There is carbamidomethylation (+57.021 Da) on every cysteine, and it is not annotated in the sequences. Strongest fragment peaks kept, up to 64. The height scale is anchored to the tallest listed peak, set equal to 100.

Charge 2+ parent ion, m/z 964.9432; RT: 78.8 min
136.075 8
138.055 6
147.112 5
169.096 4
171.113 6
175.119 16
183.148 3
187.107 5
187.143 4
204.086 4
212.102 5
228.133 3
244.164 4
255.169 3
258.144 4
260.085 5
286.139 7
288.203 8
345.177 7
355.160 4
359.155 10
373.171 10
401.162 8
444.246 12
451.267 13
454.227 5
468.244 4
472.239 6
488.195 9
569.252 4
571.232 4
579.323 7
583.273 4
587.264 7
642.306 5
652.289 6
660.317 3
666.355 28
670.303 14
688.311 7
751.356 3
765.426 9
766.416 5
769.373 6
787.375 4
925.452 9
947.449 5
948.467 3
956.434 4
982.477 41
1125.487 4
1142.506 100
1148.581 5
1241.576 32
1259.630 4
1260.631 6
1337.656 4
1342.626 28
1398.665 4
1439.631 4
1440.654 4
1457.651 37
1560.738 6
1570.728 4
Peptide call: VSDGLDTVCGCVSQYLR
Estimated probability: 99%
Calculated monoisotopic mass: 1927.8768 Da | Error: -2.6 ppm | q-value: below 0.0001 | Observed mass: 1927.872 Da | Order taken from the database: V1-S2, D3-G4
Explained peaks:
y1 +R 175.119
y2 +L 288.203
y3 +Y 451.267
y4 +Q 579.323
y5 +S 666.355
y6 +V 765.426
y7 +C 925.452
y8 +G 982.477
y9 +C 1142.506
y10 +V 1241.576
y11 +T 1342.626
y12 +D 1457.651
y13 +L 1570.728
b2 +VS 187.107
b4 +DG 359.155
b5 +L 472.239
b6 +D 587.264
b7 +T 688.311
b8 +V 787.375
y9-NH3 1125.487
y12-H2O 1439.631
b2-H2O 169.096
b5-H2O 454.227
b6-H2O 569.252
b7-H2O 670.303
b8-H2O 769.373
a5 444.246
a7 660.317
prec-NH3++ 956.434
internal GL 171.113
internal DGL 286.139
internal SDGL 373.171
Y immonium 136.075

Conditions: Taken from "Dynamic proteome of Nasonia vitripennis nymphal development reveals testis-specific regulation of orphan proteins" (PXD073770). organism=Nasonia vitripennis. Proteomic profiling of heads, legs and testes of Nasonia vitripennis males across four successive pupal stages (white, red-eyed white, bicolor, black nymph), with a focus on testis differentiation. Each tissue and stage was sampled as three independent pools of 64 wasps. For digestion, trypsin was used. Note that the instrument was Q Exactive HF.